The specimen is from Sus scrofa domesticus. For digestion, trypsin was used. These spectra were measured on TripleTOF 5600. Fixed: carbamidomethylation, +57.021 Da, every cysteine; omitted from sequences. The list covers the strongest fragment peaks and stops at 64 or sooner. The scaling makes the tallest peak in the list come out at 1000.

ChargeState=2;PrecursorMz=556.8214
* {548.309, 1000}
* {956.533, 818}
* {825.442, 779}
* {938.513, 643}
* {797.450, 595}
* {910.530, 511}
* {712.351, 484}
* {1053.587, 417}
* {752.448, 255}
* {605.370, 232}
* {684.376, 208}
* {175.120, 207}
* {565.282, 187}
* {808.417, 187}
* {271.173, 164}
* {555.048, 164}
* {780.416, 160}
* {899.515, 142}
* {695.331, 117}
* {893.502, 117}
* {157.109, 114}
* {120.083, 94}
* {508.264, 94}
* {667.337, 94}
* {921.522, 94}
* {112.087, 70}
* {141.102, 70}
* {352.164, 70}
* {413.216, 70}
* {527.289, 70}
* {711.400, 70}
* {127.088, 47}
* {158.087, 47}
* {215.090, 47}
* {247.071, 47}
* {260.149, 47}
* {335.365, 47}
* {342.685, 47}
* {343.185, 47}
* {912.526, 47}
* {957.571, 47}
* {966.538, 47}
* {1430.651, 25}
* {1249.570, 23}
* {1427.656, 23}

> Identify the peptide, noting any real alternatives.
  RGFFGFLLR (0.99)

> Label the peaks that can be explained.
{"precursor-NH3++": 548.309, "y8": 956.533, "b7": 825.442, "b8": 938.513, "a8": 910.530, "b6": 712.351, "y6": 752.448, "y5": 605.370, "y1": 175.120, "b5": 565.282, "b7-NH3": 808.417, "y2-NH3": 271.173, "y7": 899.515, "b6-NH3": 695.331, "y1-H2O": 157.109, "imm F": 120.083, "b4": 508.264, "imm R-NH3": 112.087, "int. GFF": 352.164, "b3-H2O": 343.185}

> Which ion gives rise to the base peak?
Peak at m/z 548.309, assigned precursor-NH3++: the whole peptide after loss of ammonia.

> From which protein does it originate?
Leucine-rich repeat-containing protein 37A (A0A480VF63), residues 2047 to 2055 (not unique: other genes encoding it, 11).

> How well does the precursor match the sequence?
We calculate m/z 556.8218, so the error is -0.8 ppm.